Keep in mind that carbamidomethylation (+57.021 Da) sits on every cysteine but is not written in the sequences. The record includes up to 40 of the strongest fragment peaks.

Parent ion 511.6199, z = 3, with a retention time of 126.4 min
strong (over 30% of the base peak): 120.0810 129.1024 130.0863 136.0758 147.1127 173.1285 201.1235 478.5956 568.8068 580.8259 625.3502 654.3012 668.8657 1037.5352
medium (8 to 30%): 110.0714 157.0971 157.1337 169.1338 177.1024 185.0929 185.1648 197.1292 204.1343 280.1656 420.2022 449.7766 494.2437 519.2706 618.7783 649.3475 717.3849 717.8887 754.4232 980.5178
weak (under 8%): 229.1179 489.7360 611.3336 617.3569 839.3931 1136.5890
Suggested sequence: VPSLVGSFIRSQN[Deamidated]K
Conf.: good, 85%
Could also be: VPSLVGSFIRSQ[Deamidated]NK (speculative, 15%)
Positional isomers that this scan does not fully resolve.
Chemical formula: C68H113N19O21
Monoisotopic mass: 1531.8358 Da
Precursor error: +1.3 ppm
Share of listed intensity explained: 50%
Bond coverage: 7 of 13
Source protein: Glutathione S-transferase omega-1 (GSTO1, P78417)
Taxon: Homo sapiens
Measured neutral mass: 1531.838 Da
Annotated peaks (top candidate):
120.0810 immonium F
129.1024 y1-H2O
130.0863 y1-NH3
147.1127 y1
169.1338 a2
197.1292 b2
478.5956 y13^3+
519.2706 y9^2+
568.8068 y10^2+
625.3502 y11^2+
668.8657 y12^2+
717.3849 y13^2+
717.8887 y13^2+ isotope
980.5178 y8
1037.5352 y9
1136.5890 y10

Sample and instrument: Origin (species): Homo sapiens. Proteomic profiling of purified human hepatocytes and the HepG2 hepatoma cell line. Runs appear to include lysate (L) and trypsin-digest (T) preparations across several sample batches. The sample: method: Q Exactive, LC-MS/MS. The digest was prepared with trypsin. Fragmentation method: HCD.